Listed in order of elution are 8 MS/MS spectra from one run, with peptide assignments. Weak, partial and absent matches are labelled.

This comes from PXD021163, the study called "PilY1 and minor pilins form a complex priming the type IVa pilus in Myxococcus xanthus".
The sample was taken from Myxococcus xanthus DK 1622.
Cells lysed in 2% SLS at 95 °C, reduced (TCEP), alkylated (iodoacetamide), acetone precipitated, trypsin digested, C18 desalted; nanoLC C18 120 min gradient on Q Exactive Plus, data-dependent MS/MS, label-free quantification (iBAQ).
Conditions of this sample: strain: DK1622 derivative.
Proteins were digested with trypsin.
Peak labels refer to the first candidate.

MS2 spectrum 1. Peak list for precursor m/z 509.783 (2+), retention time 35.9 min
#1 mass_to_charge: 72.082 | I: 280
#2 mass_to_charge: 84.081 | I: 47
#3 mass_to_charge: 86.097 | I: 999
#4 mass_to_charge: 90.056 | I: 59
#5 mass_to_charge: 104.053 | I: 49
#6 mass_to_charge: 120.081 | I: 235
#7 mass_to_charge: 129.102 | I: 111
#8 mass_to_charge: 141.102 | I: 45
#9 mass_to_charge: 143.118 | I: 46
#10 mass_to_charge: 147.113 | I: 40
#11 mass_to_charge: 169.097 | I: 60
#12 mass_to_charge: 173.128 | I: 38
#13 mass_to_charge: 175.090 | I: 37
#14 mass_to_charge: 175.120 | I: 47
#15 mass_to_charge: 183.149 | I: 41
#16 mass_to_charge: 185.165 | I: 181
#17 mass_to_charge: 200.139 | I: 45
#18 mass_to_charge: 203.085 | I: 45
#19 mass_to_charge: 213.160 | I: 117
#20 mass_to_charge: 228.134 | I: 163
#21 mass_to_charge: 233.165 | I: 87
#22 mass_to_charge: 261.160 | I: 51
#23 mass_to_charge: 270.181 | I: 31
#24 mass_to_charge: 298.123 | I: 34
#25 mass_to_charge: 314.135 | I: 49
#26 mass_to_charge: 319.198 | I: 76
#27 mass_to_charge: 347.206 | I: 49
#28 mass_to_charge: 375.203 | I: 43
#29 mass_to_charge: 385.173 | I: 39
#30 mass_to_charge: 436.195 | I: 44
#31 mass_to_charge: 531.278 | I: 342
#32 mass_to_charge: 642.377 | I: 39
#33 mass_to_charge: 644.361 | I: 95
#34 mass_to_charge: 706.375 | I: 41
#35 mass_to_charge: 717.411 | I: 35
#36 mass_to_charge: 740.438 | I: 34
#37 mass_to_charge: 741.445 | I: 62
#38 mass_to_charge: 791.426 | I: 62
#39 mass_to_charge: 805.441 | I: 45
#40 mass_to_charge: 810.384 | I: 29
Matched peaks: {"147.113": "y1 +K", "319.198": "y3 +TA", "531.278": "y5 +PD", "644.361": "y6 +I", "791.426": "y7 +F", "228.134": "b3 +GGL", "375.203": "b4 +F", "129.102": "y1-H2O", "200.139": "a3", "347.206": "a4", "233.165": "int. LF-CO", "261.160": "int. LF", "314.135": "int. PDT", "385.173": "int. PDTA", "84.081": "K-NH3 immonium", "86.097": "L/I immonium", "120.081": "F immonium"}
Putative peptide: GGLFIPDTAK - almost certain, 99%
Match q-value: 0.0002
Protein match: Co-chaperonin GroES (groES, Q1D2S2)

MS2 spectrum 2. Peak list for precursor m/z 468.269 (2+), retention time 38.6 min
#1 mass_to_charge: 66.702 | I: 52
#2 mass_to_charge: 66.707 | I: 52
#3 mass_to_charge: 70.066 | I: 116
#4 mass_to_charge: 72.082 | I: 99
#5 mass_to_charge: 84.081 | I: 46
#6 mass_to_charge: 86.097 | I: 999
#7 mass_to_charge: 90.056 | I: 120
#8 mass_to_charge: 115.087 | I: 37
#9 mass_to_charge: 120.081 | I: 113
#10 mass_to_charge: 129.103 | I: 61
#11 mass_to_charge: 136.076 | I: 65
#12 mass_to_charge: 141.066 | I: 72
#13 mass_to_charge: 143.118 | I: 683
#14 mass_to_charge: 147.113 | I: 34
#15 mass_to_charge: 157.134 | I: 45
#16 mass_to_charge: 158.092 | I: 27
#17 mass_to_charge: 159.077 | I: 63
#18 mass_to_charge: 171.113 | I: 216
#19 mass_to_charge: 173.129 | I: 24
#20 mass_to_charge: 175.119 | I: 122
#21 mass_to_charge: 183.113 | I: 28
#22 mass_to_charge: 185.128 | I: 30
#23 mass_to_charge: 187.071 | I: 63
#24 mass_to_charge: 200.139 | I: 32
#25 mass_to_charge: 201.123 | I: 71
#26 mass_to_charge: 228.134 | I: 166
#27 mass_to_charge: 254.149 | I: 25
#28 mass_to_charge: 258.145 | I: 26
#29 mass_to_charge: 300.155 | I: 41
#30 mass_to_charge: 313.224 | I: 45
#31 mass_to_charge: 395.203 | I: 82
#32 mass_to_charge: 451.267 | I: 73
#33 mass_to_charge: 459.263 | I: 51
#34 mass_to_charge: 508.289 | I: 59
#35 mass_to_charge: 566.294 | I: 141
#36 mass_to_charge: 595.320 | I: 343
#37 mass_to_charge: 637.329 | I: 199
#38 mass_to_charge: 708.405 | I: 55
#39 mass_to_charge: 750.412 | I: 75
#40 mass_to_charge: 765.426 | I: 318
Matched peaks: {"175.119": "y1 +R", "395.203": "y3 +GY", "508.289": "y4 +L", "595.320": "y5 +S", "708.405": "y6 +L", "765.426": "y7 +G", "171.113": "b2 +GL", "228.134": "b3 +G", "158.092": "y1-NH3", "143.118": "a2", "200.139": "a3", "459.263": "p-H2O++", "173.129": "int. LS-CO", "183.113": "int. LS-H2O", "201.123": "int. LS", "258.145": "int. GLS", "86.097": "L/I immonium", "136.076": "Y immonium"}
Putative peptide: GLGLSLGYR - almost certain, 99%
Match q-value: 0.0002
Protein match: Outer membrane protein beta-barrel domain-containing protein (MXAN_4092, Q1D503)

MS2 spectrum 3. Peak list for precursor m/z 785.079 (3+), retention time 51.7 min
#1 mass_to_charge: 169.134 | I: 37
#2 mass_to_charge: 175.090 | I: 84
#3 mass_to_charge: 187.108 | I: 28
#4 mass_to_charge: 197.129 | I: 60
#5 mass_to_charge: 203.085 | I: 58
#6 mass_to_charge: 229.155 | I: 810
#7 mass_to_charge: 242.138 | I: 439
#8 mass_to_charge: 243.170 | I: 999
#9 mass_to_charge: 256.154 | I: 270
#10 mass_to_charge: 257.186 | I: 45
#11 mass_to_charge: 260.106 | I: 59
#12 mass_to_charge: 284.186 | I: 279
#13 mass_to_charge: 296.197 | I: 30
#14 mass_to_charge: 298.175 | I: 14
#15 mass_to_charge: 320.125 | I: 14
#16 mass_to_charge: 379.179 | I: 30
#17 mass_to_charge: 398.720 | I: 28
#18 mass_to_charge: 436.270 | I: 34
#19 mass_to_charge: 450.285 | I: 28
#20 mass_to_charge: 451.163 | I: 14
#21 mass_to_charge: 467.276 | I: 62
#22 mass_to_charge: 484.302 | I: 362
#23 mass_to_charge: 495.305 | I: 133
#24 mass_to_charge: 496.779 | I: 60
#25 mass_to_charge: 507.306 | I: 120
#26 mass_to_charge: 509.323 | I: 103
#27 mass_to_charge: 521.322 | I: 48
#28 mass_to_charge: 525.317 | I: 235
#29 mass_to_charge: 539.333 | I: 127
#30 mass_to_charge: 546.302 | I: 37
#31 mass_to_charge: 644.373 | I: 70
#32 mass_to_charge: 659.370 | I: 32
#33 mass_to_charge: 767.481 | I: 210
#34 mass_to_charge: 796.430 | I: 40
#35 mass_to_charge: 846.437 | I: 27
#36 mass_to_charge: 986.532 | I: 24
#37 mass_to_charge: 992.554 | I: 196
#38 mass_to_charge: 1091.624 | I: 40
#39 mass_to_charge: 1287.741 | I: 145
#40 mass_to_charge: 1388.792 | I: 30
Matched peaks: {"659.370": "y6", "796.430": "y7 +H", "398.720": "y7++", "992.554": "y9 +PV", "496.779": "y9++", "1091.624": "y10 +V", "1287.741": "y12 +PV", "644.373": "y12++", "1388.792": "y13 +T", "203.085": "b2 +AM", "260.106": "b3 +G", "229.155": "y2-NH3", "175.090": "a2", "296.197": "int. PVV", "298.175": "int. VTP", "320.125": "int. GFD", "451.163": "int. MGFD"}
Putative peptide: AMGFDTGVSVTPVVPVHIGDQVK - highly likely, 90%
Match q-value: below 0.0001
Protein match: Aminotransferase, class II (MXAN_3748, Q1D5Z3)

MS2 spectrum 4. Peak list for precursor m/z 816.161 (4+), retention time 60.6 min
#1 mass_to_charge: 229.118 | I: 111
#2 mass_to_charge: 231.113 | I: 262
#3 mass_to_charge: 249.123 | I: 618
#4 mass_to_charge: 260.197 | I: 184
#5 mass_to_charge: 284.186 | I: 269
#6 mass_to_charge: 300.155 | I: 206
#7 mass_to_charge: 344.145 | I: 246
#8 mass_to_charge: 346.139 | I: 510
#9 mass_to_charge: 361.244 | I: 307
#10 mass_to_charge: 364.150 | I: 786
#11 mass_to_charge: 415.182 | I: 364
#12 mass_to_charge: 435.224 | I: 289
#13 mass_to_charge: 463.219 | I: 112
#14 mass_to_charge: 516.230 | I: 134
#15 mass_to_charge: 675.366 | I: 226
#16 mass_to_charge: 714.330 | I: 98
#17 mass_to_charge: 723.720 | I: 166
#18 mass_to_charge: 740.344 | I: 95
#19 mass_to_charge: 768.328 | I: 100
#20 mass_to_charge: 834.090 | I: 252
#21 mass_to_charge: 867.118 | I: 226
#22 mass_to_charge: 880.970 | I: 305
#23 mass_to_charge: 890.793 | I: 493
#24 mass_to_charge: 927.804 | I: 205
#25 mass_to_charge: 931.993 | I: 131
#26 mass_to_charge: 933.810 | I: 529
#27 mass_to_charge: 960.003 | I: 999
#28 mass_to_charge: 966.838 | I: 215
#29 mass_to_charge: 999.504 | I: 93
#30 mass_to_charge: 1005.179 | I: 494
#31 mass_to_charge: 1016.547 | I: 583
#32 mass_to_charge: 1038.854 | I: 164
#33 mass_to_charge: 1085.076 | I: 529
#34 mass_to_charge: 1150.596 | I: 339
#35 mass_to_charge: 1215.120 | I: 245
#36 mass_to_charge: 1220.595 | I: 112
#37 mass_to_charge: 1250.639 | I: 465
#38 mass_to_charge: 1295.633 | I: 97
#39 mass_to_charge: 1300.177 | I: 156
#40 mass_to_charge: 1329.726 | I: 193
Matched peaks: {"260.197": "y2 +LK", "361.244": "y3 +T", "675.366": "y6 +QAD", "1295.633": "y11", "880.970": "y15++", "960.003": "y17++ +GT", "1016.547": "y18++ +L", "1085.076": "y19++ +H", "723.720": "y19+++", "1150.596": "y20++ +M", "1215.120": "y21++ +E", "1250.639": "y22++ +A", "834.090": "y22+++", "1300.177": "y23++ +V", "867.118": "y23+++", "890.793": "y24+++ +A", "933.810": "y25+++ +E", "966.838": "y26+++ +V", "1005.179": "y27+++ +D", "1038.854": "y28+++ +T", "249.123": "b2 +FT", "364.150": "b3 +D", "463.219": "b4 +V", "231.113": "b2-H2O", "346.139": "b3-H2O", "435.224": "a4", "229.118": "int. VE", "300.155": "int. VEA", "344.145": "int. DVE", "415.182": "int. DVEA"}
Putative peptide: FTDVEAVAEMHLGTPLVRPFNFDQADTLK - almost certain, 99%
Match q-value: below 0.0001
Protein match: OmpA domain protein (MXAN_2090, Q1DAK4)

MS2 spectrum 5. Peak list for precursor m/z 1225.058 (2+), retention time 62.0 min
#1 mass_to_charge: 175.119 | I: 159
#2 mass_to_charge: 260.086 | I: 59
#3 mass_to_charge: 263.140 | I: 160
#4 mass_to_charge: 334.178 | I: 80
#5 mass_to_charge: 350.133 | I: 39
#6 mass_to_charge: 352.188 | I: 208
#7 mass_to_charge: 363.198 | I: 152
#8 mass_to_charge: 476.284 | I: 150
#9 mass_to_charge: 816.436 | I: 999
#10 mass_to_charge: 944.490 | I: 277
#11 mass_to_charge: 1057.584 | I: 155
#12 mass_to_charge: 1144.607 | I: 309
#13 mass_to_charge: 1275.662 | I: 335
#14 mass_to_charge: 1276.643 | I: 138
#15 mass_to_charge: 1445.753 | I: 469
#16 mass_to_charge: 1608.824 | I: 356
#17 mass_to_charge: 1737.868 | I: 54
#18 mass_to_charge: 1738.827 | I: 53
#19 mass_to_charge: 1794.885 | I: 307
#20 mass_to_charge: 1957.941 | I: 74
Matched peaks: {"175.119": "y1 +R", "363.198": "y3 +TS", "476.284": "y4 +I", "816.436": "y7 +PGW", "944.490": "y8 +Q", "1057.584": "y9 +L", "1144.607": "y10 +S", "1275.662": "y11 +M", "1445.753": "y13 +GL", "1608.824": "y14 +Y", "1737.868": "y15 +E", "1794.885": "y16 +G", "1957.941": "y17 +Y", "260.086": "b3 +GSD", "334.178": "int. YGL", "350.133": "int. YGE"}
Putative peptide: GSDMTYGEYGLMSLQPGWITSR - almost certain, 99%
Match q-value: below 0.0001
Protein match: Large ribosomal subunit protein uL16 (rplP, Q1D768)

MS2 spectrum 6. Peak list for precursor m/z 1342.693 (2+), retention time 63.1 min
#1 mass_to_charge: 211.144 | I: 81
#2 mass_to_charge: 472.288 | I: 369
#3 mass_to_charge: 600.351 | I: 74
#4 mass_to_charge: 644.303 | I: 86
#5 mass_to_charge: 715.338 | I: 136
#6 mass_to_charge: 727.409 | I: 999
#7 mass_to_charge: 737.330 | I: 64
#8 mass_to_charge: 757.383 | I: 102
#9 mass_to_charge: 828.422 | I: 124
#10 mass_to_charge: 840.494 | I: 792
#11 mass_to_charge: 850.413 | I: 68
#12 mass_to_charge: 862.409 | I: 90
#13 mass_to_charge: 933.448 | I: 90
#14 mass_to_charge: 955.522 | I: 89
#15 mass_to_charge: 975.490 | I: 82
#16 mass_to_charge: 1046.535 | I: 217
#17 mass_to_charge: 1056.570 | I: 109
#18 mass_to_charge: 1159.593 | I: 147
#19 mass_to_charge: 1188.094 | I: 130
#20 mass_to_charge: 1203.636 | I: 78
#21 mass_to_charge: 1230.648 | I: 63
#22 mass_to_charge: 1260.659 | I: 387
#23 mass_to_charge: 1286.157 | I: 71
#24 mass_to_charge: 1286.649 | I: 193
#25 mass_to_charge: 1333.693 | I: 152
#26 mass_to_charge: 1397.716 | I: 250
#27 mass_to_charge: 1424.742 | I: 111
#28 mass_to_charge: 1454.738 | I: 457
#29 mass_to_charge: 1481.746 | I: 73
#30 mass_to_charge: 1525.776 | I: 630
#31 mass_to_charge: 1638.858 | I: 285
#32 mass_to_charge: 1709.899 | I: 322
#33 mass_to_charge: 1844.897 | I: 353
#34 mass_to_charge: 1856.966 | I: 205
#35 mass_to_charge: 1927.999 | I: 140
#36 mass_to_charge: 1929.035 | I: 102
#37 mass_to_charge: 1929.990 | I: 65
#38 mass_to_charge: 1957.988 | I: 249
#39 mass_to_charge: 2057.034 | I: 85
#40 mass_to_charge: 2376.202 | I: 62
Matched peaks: {"472.288": "y4", "727.409": "y7 +PGT", "840.494": "y8 +I", "955.522": "y9 +D", "1056.570": "y10 +T", "1203.636": "y11 +F", "1260.659": "y12 +G", "1397.716": "y13 +H", "1454.738": "y14 +G", "1525.776": "y15 +A", "1638.858": "y16 +I", "1709.899": "y17 +A", "1856.966": "y18 +F", "1927.999": "y19 +A", "2057.034": "y20 +E", "1188.094": "y24++", "1286.157": "y26++ +PV", "211.144": "b2 +LP", "757.383": "b8", "828.422": "b9 +A", "975.490": "b10 +F", "1046.535": "b11 +A", "1230.648": "b13 +IA", "1424.742": "b15 +GH", "1481.746": "b16 +G", "1844.897": "b19 +FTD", "1957.988": "b20 +I", "1929.990": "a20", "1333.693": "p-H2O++", "1286.649": "y26++ isotope"}
Putative peptide: LPVGGGFEAFAIAGHGFTDIPGTPSIR - almost certain, 99%
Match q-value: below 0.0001
Protein match: OmpA domain protein (MXAN_6246, Q1CYZ8)

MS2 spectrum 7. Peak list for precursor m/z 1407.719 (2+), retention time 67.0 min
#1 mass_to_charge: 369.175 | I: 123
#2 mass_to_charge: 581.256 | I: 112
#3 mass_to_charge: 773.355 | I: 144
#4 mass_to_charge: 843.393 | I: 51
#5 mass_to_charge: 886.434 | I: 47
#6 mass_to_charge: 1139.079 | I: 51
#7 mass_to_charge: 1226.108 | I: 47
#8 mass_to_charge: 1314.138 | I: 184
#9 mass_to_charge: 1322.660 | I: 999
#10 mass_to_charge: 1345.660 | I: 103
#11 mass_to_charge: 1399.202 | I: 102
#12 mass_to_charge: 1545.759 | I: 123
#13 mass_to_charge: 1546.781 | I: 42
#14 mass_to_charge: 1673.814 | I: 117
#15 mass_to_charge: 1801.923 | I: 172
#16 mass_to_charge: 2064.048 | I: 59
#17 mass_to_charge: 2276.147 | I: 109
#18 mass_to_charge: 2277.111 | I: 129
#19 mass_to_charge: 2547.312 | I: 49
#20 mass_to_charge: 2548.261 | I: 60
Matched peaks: {"773.355": "y7", "886.434": "y8 +L", "1345.660": "y12", "1545.759": "y14 +TV", "1673.814": "y15 +Q", "1801.923": "y16 +K", "2064.048": "y18 +YV", "2276.147": "y20 +PD", "1322.660": "y24++", "1314.138": "y24-NH3++", "1399.202": "p-NH3++", "369.175": "int. PPSS", "581.256": "int. PPSSPD"}
Putative peptide: GLPPSSPDYVKQTVMNTLLGGYFSSR - highly likely, 90%
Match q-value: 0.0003
Protein match: Peptidase, M16 (Pitrilysin) family (MXAN_1624, Q1DBU7)

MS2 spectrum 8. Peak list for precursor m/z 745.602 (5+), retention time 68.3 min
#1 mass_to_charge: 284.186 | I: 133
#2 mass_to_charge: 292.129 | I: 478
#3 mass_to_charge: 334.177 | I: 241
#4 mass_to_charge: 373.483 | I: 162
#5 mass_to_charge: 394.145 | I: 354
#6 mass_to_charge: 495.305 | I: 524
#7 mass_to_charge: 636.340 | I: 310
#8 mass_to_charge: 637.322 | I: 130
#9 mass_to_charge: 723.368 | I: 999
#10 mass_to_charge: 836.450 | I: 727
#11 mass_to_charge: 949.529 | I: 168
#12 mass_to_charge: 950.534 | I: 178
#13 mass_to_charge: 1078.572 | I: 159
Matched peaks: {"636.340": "y5", "723.368": "y6 +S", "836.450": "y7 +L", "949.529": "y8 +L", "1078.572": "y9 +E", "292.129": "b2 +YQ", "950.534": "y8 isotope"}
Putative peptide: YQANAKATYLLNALGTHVFKAGVDVELLSFDQVK - about even, 60%